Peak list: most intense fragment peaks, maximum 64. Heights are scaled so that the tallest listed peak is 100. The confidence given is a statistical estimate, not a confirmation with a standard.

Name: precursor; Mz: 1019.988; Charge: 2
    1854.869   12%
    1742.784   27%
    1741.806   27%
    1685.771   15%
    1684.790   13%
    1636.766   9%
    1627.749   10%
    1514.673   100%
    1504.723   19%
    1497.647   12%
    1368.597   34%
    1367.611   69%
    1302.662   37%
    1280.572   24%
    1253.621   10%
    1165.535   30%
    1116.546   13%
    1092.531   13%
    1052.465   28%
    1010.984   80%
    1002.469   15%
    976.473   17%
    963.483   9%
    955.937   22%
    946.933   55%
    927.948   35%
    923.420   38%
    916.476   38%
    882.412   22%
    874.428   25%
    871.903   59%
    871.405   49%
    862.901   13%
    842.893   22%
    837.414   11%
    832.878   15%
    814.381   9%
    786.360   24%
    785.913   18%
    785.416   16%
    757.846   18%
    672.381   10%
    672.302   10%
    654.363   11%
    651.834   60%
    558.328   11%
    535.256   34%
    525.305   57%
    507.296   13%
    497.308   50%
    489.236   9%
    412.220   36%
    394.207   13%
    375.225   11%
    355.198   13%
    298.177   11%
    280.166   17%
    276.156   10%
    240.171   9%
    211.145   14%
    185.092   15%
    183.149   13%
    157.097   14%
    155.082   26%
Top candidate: SPLGGIFSDIEHNHC[Carbamidomethyl]VEK, almost certain, 99%
Modified residues: carbamidomethylation on C15; Molecular formula: C88H135N25O29S; Monoisotopic mass: 2037.9578 Da; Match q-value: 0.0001; Source protein: 5'-3' exoribonuclease 1 (XRN1, P22147); Residues the ladder does not order: N13-H14
Ions assigned:
    1854.869   12% y16
    1742.784   27% unassigned
    1741.806   27% y15
    1685.771   15% unassigned
    1684.790   13% y14
    1636.766   9% unassigned
    1627.749   10% y13
    1514.673   100% y12
    1504.723   19% b14
    1497.647   12% y12-NH3
    1368.597   34% unassigned
    1367.611   69% y11
    1302.662   37% unassigned
    1280.572   24% y10
    1253.621   10% b12
    1165.535   30% y9
    1116.546   13% b11
    1092.531   13% unassigned
    1052.465   28% y8
    1010.984   80% precursor-H2O^2
    1002.469   15% unassigned
    976.473   17% y17^2
    963.483   9% unassigned
    955.937   22% unassigned
    946.933   55% b17^2
    927.948   35% y16^2
    923.420   38% y7
    916.476   38% unassigned
    882.412   22% b16^2
    874.428   25% b9
    871.903   59% y15^2 M+1
    871.405   49% y15^2
    862.901   13% y15-NH3^2
    842.893   22% y14^2
    837.414   11% unassigned
    832.878   15% b15^2
    814.381   9% y13^2
    786.360   24% y6
    785.913   18% unassigned
    785.416   16% unassigned
    757.846   18% y12^2
    672.381   10% b7
    672.302   10% unassigned
    654.363   11% b7-H2O
    651.834   60% unassigned
    558.328   11% unassigned
    535.256   34% y4
    525.305   57% b6
    507.296   13% b6-H2O
    497.308   50% a6
    489.236   9% unassigned
    412.220   36% b5
    394.207   13% b5-H2O
    375.225   11% y3
    355.198   13% b4
    298.177   11% b3
    280.166   17% b3-H2O
    276.156   10% y2
    240.171   9% unassigned
    211.145   14% PL internal
    185.092   15% b2
    183.149   13% PL-CO internal
    157.097   14% a2
    155.082   26% unassigned

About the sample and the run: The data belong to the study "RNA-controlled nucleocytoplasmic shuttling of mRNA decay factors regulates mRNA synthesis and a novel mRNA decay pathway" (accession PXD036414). Species: Saccharomyces cerevisiae. FLAG-tagged Xrn1 interactome affinity purified from yeast, separated by SDS-PAGE, in-gel trypsin digestion, LC-MS/MS on Q Exactive. Conditions of this sample: treatment: anti-FLAG pull-down (bait Xrn1-FLAG); extract: SDS-PAGE in-gel tryptic digest. Proteins were cut into peptides with trypsin. Mass spectrometer: Q Exactive. Fragmentation method: HCD.